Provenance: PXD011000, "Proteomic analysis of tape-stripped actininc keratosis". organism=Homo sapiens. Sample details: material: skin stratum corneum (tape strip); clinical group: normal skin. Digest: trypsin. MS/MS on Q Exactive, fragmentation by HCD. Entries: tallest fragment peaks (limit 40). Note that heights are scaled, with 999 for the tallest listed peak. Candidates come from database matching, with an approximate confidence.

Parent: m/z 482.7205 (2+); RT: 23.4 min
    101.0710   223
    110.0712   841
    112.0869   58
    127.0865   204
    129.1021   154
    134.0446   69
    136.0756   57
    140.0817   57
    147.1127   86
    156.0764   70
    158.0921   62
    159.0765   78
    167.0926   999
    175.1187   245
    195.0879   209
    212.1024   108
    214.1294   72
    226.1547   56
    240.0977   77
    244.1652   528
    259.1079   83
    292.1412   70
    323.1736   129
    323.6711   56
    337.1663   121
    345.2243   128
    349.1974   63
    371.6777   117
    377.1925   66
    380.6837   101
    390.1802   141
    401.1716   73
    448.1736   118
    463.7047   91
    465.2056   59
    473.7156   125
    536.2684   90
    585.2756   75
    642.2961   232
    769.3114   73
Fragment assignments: {"y1 +R": 175.12, "y5": 585.28, "y6 +G": 642.30, "y7²⁺ +H": 390.18, "a1": 101.07, "a2": 158.09, "parent-H2O²⁺": 473.72, "imm. H": 110.07, "imm. R-NH3": 112.09}
Ranking:
- (cam)-AGHGHSADR - 60%
- another sequence or form - 40%
Observed mass: 963.426 Da